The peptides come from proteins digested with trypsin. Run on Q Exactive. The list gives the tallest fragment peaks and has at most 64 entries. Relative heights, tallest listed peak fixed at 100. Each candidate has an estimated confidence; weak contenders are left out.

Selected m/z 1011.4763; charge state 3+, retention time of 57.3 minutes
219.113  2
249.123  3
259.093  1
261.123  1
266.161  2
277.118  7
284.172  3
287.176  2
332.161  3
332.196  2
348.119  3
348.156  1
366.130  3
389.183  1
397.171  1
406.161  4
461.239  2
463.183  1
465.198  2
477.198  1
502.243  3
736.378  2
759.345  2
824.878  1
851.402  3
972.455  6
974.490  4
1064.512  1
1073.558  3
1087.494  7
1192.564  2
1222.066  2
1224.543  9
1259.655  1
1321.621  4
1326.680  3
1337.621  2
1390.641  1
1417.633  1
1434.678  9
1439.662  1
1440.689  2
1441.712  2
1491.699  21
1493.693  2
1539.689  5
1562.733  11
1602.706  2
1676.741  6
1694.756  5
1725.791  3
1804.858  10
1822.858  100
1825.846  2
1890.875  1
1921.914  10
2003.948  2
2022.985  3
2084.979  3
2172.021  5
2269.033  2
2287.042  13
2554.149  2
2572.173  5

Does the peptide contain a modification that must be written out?
No, none to report.

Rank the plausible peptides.
* LAFEEGVDSYVPYAGPLHDNVQESMHK	99%

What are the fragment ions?
284.172,y2 +HK
502.243,y4 +SM
759.345,y6 +QE
972.455,y8 +NV
1087.494,y9 +D
1224.543,y10 +H
1337.621,y11 +L
1434.678,y12 +P
1491.699,y13 +G
1562.733,y14 +A
1725.791,y15 +Y
1822.858,y16 +P
1921.914,y17 +V
2084.979,y18 +Y
2172.021,y19 +S
2287.042,y20 +D
1222.066,y22++ +GV
2572.173,y23 +E
332.196,b3 +LAF
461.239,b4 +E
266.161,y2-H2O
1804.858,y16-H2O
2269.033,y20-H2O
2554.149,y23-H2O
219.113,internal-AF
249.123,internal-FE-CO
259.093,internal-EE
261.123,internal-PY
277.118,internal-FE
332.161,internal-PYA
348.119,internal-ESM
348.156,internal-AFE
366.130,internal-DSY
389.183,internal-PYAG
406.161,internal-FEE
463.183,internal-FEEG
465.198,internal-VDSY
477.198,internal-AFEE